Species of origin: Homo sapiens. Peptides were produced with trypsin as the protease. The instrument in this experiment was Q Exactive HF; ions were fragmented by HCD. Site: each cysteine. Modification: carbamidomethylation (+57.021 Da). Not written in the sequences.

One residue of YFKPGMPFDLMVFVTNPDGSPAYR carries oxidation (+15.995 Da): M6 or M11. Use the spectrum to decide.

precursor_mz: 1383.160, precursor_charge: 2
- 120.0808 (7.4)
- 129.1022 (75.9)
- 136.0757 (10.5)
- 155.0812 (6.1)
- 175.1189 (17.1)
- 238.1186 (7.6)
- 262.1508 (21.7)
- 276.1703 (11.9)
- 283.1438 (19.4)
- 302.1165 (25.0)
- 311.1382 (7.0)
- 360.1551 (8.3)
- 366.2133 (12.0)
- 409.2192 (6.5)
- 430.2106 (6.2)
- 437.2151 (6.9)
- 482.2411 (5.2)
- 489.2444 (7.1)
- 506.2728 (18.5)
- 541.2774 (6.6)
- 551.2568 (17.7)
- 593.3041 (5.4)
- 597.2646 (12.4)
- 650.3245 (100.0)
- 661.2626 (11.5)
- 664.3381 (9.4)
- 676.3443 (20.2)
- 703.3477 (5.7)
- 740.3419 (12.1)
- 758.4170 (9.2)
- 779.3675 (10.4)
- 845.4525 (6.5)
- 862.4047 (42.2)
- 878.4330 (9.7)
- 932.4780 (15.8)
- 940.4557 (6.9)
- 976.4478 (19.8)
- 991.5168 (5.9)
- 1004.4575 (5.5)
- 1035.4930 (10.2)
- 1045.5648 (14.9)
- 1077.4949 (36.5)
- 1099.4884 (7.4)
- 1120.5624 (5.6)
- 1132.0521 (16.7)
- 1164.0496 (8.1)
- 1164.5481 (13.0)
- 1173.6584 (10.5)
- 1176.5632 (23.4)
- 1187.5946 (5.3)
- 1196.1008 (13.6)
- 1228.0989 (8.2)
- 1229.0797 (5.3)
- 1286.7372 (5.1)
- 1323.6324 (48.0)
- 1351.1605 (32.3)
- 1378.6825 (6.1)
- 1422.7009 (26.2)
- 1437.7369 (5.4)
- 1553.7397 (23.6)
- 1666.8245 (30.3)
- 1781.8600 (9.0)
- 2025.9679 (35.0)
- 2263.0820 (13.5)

There is a fit between y14 at 1553.7397, y15 at 1666.8245 and y18 at 2025.9679 and M6, and none between y14 at 1553.7397, y15 at 1666.8245 and y18 at 2025.9679 and M11. M6 is the site: YFKPGM(+15.99)PFDLMVFVTNPDGSPAYR.

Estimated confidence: confident
Annotated peaks: 650.3245 (y6), 1323.6324 (y12), 862.4047 (y8), 1077.4949 (y10), 2025.9679 (y18), 1351.1605 (precursor-CH4SO++), 1666.8245 (y15), 1422.7009 (y13), 302.1165 (int PGM(+15.99)), 1553.7397 (y14), 1176.5632 (y11), 676.3443 (b6-CH4SO), 976.4478 (y9), 283.1438 (a2), 506.2728 (y4), 175.1189 (y1), 1132.0521 (y21-CH4SO++), 1196.1008 (y22-CH4SO++), 2263.0820 (y21-CH4SO), 1164.5481 (y21++ isotope), 740.3419 (b6), 276.1703 (int FK), 661.2626 (int PGM(+15.99)PFD), 136.0757 (Imm-Y), 1035.4930 (b9-CH4SO), 1781.8600 (y16), 360.1551 (int PFD), 1228.0989 (y22++), 1164.0496 (y21++), 1099.4884 (b9), 120.0808 (Imm-F), 489.2444 (y4-NH3), 311.1382 (b2), 409.2192 (y3), 430.2106 (int KPGM(+15.99)), 1378.6825 (b12-CH4SO), 155.0812 (int PG), 703.3477 (int PFDLMV), 593.3041 (b5)